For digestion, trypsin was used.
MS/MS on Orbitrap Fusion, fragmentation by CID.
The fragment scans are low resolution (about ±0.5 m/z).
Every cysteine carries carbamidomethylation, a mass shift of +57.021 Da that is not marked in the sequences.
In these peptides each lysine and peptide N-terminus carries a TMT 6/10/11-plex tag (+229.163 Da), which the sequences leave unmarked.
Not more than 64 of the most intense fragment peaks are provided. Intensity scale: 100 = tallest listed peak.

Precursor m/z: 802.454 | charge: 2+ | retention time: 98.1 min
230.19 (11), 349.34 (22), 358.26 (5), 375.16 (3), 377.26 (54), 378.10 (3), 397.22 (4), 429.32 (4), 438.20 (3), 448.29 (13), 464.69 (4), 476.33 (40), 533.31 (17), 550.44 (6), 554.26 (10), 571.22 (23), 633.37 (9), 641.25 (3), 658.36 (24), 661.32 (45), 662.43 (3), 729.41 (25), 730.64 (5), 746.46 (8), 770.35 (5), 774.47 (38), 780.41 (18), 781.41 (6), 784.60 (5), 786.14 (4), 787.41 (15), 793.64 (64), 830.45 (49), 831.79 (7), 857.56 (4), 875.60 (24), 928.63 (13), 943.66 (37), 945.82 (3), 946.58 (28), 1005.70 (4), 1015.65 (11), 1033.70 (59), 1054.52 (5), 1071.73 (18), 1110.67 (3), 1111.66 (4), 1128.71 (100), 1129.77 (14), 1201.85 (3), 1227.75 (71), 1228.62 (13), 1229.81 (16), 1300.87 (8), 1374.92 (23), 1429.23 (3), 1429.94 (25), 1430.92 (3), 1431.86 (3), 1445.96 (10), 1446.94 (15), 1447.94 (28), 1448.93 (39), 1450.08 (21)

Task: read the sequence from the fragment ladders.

A neutral mass of 1602.893 Da follows from the precursor at m/z 802.454 with charge 2+.

Reading the y ions from the C-terminus, with water plus a proton (19.018) as the start:
y? 375.16: +356.14 = residues left unassigned
y? 571.22: +196.06 = a gap (could be P + V, in either order)
y? 658.36: +87.14 = S
y? 729.41: +71.05 = A
y? 830.45: +101.04 = T
y? 943.66: +113.21 = L/I
y? 1071.73: +128.07 = Q
y? 1128.71: +56.98 = G
y? 1227.75: +99.04 = V
Last y ion to whole peptide (MH+): 376.15 = F with the terminal +229.16

b fragments, read from the N-terminus, starting with one proton (1.007):
b1 377.26: +376.25 = F with the terminal +229.16
b2 476.33: +99.07 = V
b3 533.31: +56.98 = G
b4 661.32: +128.01 = Q
b5 774.47: +113.15 = L/I
b6 875.60: +101.13 = T
b7 946.58: +70.98 = A
b8 1033.70: +87.12 = S
b10 1229.81: +196.11 = a gap (could be P + V, in either order)
b11 1300.87: +71.06 = A
b12 1429.94: +129.07 = E
MH+ minus water minus the last b ion: 155.95 = R

The steps fix FVGQLTAS{196.11}AER, where a mass stands for residues that they leave open. Leu and Ile weigh the same, so both are written L.

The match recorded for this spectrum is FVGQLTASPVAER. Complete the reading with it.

196.11: PV, 196.121 by calculation
The whole peptide comes to 1602.893 Da, against 1602.893 measured.

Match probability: 99%
Peak labels:
375.16	y3
571.22	y5
658.36	y6
729.41	y7
830.45	y8
943.66	y9
1071.73	y10
1128.71	y11
1227.75	y12
377.26	b1
476.33	b2
533.31	b3
661.32	b4
774.47	b5
875.60	b6
946.58	b7
1033.70	b8
1229.81	b10
1300.87	b11
1429.94	b12
358.26	y3-NH3
554.26	y5-NH3
641.25	y6-NH3
1054.52	y10-NH3
1110.67	y11-H2O
1111.66	y11-NH3
857.56	b6-H2O
928.63	b7-H2O
1015.65	b8-H2O
349.34	a1
448.29	a2
633.37	a4
746.46	a5
1005.70	a8
1201.85	a10
793.64	parent-H2O++
378.10	b1 isotope
662.43	b4 isotope
1129.77	y11 isotope
1228.62	y12 isotope
1430.92	b12 isotope